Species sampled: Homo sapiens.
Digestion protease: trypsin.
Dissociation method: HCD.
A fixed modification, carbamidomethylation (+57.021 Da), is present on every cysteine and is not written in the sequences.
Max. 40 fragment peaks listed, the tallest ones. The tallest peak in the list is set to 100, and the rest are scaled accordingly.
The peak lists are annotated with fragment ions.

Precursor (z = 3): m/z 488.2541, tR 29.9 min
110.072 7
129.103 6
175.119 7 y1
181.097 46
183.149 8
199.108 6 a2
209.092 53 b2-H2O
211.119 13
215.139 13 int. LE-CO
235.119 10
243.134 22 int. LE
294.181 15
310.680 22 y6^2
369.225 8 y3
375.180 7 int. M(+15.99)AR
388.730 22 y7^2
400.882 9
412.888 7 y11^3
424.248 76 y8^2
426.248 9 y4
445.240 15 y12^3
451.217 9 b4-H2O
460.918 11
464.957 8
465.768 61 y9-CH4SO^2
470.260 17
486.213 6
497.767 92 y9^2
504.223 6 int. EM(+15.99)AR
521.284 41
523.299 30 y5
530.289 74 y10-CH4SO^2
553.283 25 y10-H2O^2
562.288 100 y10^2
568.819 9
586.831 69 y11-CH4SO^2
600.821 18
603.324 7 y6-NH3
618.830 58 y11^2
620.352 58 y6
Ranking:
  EPLEM(+15.99)ARPPGPPR (0.99)
Modified residues: oxidation on M5
Elemental formula: C63H103N19O19S
Precursor mass error: +0.4 ppm
Matched intensity: 79%